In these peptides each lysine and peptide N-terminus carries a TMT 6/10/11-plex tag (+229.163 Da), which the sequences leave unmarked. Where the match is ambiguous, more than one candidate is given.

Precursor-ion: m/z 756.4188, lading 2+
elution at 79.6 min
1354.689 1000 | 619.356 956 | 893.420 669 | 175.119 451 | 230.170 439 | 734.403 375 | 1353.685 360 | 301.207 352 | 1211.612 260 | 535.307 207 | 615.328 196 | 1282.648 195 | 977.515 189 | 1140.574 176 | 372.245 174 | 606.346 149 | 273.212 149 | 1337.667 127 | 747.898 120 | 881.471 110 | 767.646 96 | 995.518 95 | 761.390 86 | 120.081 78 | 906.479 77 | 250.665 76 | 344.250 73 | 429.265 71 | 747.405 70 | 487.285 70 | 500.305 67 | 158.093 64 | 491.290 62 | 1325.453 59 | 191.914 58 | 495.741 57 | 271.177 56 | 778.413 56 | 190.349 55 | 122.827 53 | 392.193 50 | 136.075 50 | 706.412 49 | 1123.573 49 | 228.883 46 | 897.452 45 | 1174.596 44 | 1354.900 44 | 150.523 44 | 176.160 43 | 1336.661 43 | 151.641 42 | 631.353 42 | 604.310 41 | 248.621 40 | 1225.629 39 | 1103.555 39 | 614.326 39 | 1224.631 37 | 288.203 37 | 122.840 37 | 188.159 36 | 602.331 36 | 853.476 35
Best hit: AAYAQFNQTLR
Assignment confidence: strong
Modifications: only the fixed ones
Formula: C65[13C]4H107N18[15N]O19
Intensity explained: 46%
Cleavages seen: 10 of 10
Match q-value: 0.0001
Matched peaks: 175.119 (y1 +R), 288.203 (y2 +L), 631.353 (y5 +NQT), 778.413 (y6 +F), 906.479 (y7 +Q), 977.515 (y8 +A), 1140.574 (y9 +Y), 1211.612 (y10 +A), 301.207 (b1 +A), 372.245 (b2 +A), 535.307 (b3 +Y), 606.346 (b4 +A), 734.403 (b5 +Q), 881.471 (b6 +F), 995.518 (b7 +N), 1123.573 (b8 +Q), 1224.631 (b9 +T), 158.093 (y1-NH3), 271.177 (y2-NH3), 614.326 (y5-NH3), 761.390 (y6-NH3), 273.212 (a1), 344.250 (a2), 706.412 (a5), 853.476 (a6), 747.405 (precursor-H2O²⁺), 747.898 (precursor-NH3²⁺), 120.081 (imm F), 136.075 (imm Y), 230.170 (whole tag), 1225.629 (b9 isotope)

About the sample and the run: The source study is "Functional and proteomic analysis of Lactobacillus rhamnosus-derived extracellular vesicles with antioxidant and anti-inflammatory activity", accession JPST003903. The material is from Lacticaseibacillus rhamnosus. Sample conditions: strain: BS-Pro-8 (KCTC 15876BP); material: bacterial vesicles (extracellular vesicles and cell-derived vesicles, pooled); method: TMT 6-plex, nano-LC C18, Orbitrap Exploris 480; tmt channels: extracellular vesicles and cell-derived vesicles. Proteins were cut into peptides with trypsin. Fragmentation: HCD.